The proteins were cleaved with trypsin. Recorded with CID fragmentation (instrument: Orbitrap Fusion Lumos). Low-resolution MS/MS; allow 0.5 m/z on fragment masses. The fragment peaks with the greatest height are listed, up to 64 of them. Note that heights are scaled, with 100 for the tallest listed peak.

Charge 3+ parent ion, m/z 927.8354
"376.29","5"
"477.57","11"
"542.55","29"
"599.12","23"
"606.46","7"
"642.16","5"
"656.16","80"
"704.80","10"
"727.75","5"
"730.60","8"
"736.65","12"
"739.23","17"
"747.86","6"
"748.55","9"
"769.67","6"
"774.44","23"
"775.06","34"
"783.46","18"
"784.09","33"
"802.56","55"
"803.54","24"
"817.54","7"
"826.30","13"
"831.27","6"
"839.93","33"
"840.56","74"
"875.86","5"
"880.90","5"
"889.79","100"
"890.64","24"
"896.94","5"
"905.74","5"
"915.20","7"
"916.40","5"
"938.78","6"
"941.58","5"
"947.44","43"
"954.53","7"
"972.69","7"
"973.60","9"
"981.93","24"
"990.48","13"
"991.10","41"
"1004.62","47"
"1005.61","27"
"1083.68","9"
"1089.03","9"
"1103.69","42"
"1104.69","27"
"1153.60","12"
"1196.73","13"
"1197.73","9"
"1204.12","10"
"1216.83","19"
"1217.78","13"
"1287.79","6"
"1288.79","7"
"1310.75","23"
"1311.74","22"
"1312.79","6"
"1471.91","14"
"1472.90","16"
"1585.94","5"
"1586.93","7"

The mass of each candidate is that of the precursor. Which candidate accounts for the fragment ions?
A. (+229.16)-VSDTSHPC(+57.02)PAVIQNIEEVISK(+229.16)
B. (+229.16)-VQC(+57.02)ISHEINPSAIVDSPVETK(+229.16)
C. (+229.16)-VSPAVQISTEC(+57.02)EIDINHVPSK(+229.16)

Option B. Matches (b and y ions) = 6 for A, 28 for B and 1 for C.

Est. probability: 0.99
Peak assignments:
376.29  y(1)+
606.46  y(3)+
802.56  y(5)+
1004.62  y(7)+
1103.69  y(8)+
1216.83  y(9)+
1287.79  y(10)+
1471.91  y(12)+
736.65  y(12)++
1585.94  y(13)+
730.60  b(4)+
817.54  b(5)+
954.53  b(6)+
542.55  b(7)++
1196.73  b(8)+
599.12  b(8)++
1310.75  b(9)+
704.80  b(10)++
747.86  b(11)++
783.46  b(12)++
839.93  b(13)++
889.79  b(14)++
947.44  b(15)++
990.48  b(16)++
1089.03  b(18)++
905.74  y(15)-H2O++
739.23  b(11)-H2O++
774.44  b(12)-H2O++
477.57  y(2)+ or b(6)++
656.16  b(9)++ or y(16)+++
803.54  y(5)+ M+1
1005.61  y(7)+ M+1
1104.69  y(8)+ M+1
1197.73  b(8)+ M+1
1217.78  y(9)+ M+1
1311.74  b(9)+ M+1